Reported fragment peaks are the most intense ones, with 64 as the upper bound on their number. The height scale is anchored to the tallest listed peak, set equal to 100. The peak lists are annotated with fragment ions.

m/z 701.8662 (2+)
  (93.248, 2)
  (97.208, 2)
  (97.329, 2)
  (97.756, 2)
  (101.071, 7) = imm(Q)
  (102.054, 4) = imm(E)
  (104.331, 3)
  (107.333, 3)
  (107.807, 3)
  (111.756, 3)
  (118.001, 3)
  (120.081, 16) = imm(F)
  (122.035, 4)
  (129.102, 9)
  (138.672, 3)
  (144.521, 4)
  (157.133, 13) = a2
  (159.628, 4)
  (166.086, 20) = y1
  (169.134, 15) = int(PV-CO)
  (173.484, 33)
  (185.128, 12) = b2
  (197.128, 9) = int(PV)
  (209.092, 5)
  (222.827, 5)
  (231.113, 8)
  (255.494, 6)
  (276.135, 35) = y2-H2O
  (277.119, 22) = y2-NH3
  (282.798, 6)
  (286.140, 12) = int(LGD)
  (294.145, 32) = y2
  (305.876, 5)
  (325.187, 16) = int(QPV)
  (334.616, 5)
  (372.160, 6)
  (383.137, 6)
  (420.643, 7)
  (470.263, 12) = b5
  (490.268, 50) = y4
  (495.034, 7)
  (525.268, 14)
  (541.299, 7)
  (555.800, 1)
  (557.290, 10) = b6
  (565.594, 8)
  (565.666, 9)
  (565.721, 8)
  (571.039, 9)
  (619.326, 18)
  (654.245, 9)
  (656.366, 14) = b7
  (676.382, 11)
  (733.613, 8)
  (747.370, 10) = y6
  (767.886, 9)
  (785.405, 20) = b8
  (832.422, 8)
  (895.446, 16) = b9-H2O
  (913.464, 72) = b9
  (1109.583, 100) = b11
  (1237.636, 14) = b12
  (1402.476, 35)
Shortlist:
1) ALGDLSVEQPVQF (99%)
Modifications: none
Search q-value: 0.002
Source protein: Lipopolysaccharide-responsive and beige-like anchor protein (LRBA, P50851)
Position in protein: 1707-1719
Neutral mass: 1401.718 Da
Residues whose order the peaks leave open: A1-L2, G3-L5, P10-V11

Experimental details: The sample was taken from Homo sapiens. Experimental condition: run type: fraction series; strain: SK-N-MC expressing HLA-A*02:01; material: cells; health: Ewing sarcoma; treatment: untreated; extract: HLA class I peptides (bb7.2 immunoprecipitation); fraction: 6. Enzyme: none (no digestion step). Run on Orbitrap Fusion.